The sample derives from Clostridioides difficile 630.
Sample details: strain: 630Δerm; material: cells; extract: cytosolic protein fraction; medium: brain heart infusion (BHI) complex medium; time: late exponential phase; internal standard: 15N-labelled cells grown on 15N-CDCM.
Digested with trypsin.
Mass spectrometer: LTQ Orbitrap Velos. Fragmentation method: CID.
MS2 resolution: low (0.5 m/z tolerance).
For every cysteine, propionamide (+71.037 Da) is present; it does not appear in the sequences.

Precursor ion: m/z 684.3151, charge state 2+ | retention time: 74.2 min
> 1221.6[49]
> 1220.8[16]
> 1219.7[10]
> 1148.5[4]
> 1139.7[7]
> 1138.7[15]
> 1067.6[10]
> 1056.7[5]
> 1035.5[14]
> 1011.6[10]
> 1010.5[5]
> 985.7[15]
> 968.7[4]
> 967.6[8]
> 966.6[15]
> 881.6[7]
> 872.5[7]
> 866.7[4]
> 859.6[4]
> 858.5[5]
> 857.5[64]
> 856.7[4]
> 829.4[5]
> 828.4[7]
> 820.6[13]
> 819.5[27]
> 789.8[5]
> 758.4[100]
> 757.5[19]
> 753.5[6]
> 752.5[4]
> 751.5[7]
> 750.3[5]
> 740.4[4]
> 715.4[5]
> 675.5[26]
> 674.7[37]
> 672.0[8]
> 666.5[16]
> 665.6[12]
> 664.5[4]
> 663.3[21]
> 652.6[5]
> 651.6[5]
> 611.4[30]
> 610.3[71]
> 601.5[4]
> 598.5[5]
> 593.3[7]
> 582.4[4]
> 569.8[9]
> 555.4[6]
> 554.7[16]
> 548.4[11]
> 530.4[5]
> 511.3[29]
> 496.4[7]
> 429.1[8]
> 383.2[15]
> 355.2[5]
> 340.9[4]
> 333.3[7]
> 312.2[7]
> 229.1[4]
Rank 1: [Gln->pyro-Glu]-QAEAQVFDYWK
Conf.: almost certain, 99%
Formula: C65H86N14O19
Monoisotopic mass: 1366.6194 Da
Share of listed intensity explained: 52%
Backbone bonds with an ion: 8 of 10
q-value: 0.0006
Protein: Isoleucine--tRNA ligase (ileS, Q182V2)
Taxon: Clostridioides difficile
Precursor neutral mass: 1366.616 Da
Residues whose order the peaks leave open: Q1-E3
Labelled peaks:
ion	m/z
y5	758.4
b6	610.3
y6	857.5
b10	1221.6
y4	611.4
b5	511.3
b7	757.5
y7	985.7
b4	383.2
b9	1035.5
b8	872.5
y3	496.4
b3	312.2
y2	333.3
a4	355.2
y8	1056.7
y6 isotope	858.5
a6	582.4